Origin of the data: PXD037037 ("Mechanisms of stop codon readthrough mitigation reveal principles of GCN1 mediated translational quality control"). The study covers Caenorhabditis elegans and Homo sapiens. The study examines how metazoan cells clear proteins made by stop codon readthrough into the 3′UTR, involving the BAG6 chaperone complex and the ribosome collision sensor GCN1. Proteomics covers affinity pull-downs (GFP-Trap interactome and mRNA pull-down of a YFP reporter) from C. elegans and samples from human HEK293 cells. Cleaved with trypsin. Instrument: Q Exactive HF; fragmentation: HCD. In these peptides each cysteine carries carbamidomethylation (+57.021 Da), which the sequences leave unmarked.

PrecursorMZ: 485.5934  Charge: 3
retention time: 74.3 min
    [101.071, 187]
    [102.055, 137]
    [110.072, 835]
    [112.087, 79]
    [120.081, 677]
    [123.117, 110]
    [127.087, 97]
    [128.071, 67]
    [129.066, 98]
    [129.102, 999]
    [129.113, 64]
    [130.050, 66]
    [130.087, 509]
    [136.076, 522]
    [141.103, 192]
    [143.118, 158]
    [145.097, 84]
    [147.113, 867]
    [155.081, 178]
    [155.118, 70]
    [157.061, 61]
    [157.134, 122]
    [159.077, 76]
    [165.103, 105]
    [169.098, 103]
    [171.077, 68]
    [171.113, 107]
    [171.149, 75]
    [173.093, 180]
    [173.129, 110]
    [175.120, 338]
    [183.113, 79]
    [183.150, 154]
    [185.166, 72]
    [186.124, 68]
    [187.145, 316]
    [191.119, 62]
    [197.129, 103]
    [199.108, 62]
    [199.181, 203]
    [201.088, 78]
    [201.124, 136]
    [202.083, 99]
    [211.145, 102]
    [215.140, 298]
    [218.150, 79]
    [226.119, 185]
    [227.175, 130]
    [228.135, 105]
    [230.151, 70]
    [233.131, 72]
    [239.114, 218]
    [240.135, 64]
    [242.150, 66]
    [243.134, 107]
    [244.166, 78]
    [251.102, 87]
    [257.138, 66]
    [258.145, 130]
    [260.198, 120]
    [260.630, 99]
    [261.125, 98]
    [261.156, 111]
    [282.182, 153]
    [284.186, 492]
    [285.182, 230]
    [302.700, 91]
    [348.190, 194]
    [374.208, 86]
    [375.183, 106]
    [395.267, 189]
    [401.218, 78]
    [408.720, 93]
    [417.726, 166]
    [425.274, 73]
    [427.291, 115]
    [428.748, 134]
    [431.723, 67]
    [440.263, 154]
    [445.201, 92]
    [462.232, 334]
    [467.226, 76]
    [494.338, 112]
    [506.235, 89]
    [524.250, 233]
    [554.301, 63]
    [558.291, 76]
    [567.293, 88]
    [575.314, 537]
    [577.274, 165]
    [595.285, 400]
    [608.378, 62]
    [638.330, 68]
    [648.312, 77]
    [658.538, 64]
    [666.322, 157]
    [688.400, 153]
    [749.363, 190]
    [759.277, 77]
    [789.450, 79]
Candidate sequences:
  HTLDGAATLLNSNK (prob. 99%)
Mods: none; Theoretical neutral mass: 1453.7525 Da; Precursor mass error: +4.0 ppm; Matched intensity: 40%; Species: Caenorhabditis elegans; Neutral mass: 1453.758 Da
Fragment ions: 110.072 = immonium H, 129.102 = y1-H2O, 130.087 = y1-NH3, 147.113 = y1, 239.114 = b2, 261.156 = y2, 348.190 = y3, 375.183 = b8-H2O++, 431.723 = b9-H2O++, 445.201 = y4-NH3, 462.232 = y4, 467.226 = b4, 506.235 = b5-H2O, 524.250 = b5, 558.291 = y5-NH3, 567.293 = a6, 575.314 = y5, 577.274 = b6-H2O, 595.285 = b6, 638.330 = a7, 648.312 = b7-H2O, 666.322 = b7, 688.400 = y6, 749.363 = b8-H2O, 789.450 = y7